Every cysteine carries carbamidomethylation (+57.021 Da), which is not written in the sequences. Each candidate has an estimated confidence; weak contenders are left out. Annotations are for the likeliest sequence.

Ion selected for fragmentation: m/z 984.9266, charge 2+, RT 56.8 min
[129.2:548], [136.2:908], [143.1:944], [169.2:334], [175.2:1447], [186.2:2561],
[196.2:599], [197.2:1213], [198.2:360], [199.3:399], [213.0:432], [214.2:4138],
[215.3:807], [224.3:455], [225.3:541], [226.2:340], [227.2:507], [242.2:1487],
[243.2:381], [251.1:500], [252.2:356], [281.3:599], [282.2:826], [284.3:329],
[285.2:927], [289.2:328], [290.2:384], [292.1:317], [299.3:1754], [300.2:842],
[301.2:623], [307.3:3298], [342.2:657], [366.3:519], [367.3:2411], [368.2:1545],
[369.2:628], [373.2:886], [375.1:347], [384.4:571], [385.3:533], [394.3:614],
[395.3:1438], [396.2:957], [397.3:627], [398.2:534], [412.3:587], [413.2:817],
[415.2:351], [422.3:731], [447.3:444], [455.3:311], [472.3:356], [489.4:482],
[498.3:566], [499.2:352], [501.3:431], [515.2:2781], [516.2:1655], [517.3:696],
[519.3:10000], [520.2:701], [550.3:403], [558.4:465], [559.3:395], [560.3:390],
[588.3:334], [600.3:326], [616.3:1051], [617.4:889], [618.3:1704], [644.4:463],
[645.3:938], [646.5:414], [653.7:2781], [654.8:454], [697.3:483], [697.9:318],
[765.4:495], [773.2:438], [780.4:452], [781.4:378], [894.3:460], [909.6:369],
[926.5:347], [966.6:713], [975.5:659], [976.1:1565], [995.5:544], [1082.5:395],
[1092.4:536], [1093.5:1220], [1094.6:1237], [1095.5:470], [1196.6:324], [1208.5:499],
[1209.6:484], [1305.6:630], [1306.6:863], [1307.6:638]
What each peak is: {"y2": 307.3, "y3": 422.3, "y4": 519.3, "y5": 618.3, "y6": 765.4, "y8": 995.5, "y9": 1082.5, "y10": 1196.6, "b2": 214.2, "b3": 285.2, "b4": 342.2, "b6": 588.3, "y1-18": 129.2, "y2-18": 289.2, "y2-17": 290.2, "y4-18": 501.3, "y5-18": 600.3, "b2-18": 196.2, "b2-17": 197.2, "b5-18": 455.3, "a2": 186.2, "parent-18(2+)": 976.1, "y4 13C": 520.2}
Match: NVAGMDNANSTEFVPDCK [0.99]
Mods: only the fixed ones
Molecular formula: C80H125N23O31S2
Mass error: +1.7 ppm
Matched intensity: 37%
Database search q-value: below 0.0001

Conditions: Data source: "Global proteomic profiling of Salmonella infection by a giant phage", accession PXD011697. The sample material stems from Salmonella phage SPN3US. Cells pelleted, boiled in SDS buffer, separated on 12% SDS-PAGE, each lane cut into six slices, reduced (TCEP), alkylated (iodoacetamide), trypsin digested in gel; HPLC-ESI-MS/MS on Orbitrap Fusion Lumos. The proteins had been digested by trypsin. Mass spectrometer: Orbitrap Fusion Lumos. MS2 resolution: low (0.5 m/z tolerance).